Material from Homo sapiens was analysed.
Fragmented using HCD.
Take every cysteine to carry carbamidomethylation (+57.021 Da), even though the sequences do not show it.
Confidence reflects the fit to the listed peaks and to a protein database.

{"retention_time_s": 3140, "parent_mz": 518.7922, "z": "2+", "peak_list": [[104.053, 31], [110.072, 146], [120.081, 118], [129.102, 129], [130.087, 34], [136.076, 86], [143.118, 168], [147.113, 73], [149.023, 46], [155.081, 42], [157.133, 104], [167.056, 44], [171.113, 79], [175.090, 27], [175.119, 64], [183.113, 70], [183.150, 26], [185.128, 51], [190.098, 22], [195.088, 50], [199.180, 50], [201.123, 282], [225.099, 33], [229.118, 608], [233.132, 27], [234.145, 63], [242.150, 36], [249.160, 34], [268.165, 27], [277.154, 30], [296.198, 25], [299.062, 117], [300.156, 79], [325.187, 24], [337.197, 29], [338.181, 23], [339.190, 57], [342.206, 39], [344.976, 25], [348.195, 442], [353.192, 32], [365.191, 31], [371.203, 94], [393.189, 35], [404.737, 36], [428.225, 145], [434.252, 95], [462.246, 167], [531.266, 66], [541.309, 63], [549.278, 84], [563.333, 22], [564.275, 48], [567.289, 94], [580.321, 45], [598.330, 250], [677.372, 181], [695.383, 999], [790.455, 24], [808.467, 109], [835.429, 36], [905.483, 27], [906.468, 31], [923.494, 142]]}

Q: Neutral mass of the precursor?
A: 1035.570 Da, found by subtracting 1.00728 from the m/z and multiplying the difference by 2.

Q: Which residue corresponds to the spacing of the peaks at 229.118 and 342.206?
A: They sit 113.088 apart, and that matches leucine or isoleucine (L/I) (residue mass 113.084).

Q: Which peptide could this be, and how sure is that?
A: IDLPGLGHSK
Certainty: very strong, 99%
Alternatives: none found

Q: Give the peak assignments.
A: y1 = 147.113, y2 = 234.145, y3 = 371.203, y4 = 428.225, y5 = 541.309, y6 = 598.330, y7 = 695.383, y7 2+ = 348.195, y8 = 808.467, y8 2+ = 404.737, y9 = 923.494, y9 2+ = 462.246, b2 = 229.118, b3 = 342.206, y1-H2O = 129.102, y1-NH3 = 130.087, y3-H2O = 353.192, y6-H2O = 580.321, y7-H2O = 677.372, y7-H2O 2+ = 339.190, y8-H2O = 790.455, y9-H2O = 905.483, y9-NH3 = 906.468, a2 = 201.123, int(GL-CO) = 143.118, int(PG) = 155.081, int(GL) = 171.113, int(GH) = 195.088, int(HS) = 225.099, int(LPG) = 268.165, int(PGLG) = 325.187, int(GLGH) = 365.191, int(PGLGHS) = 549.278, immonium H = 110.072

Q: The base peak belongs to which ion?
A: m/z 695.383 is identified as y7, representing the last 7 residues (PGLGHSK), charge 1+.